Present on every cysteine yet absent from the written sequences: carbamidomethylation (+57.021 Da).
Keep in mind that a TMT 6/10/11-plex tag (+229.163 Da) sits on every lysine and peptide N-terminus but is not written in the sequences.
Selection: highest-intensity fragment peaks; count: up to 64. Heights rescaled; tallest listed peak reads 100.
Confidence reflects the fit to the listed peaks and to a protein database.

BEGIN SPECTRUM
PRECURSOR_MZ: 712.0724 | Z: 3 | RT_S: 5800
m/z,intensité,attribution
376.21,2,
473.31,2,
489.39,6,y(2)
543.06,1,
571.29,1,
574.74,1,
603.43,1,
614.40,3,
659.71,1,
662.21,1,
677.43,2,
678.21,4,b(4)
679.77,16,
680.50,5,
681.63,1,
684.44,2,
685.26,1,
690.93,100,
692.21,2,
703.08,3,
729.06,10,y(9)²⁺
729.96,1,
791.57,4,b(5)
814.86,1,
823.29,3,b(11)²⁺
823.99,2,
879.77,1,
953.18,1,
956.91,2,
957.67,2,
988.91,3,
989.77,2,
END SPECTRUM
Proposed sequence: M(+15.99)EGDLKGPEVDIK
Match probability: 90%
Modified residues: oxidation on M1; Precursor mass error: -0.3 ppm; Explained intensity: 14%; Cleavages seen: 3 of 12; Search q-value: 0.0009; Residues whose order the peaks leave open: M1-D4, K6-D11, I12-K13

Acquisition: The sample is from Homo sapiens. Proteins were proteolysed with trypsin. The peptide ions were fragmented by CID; the mass spectrometer was Orbitrap Fusion. Fragment tolerance: 0.5 m/z.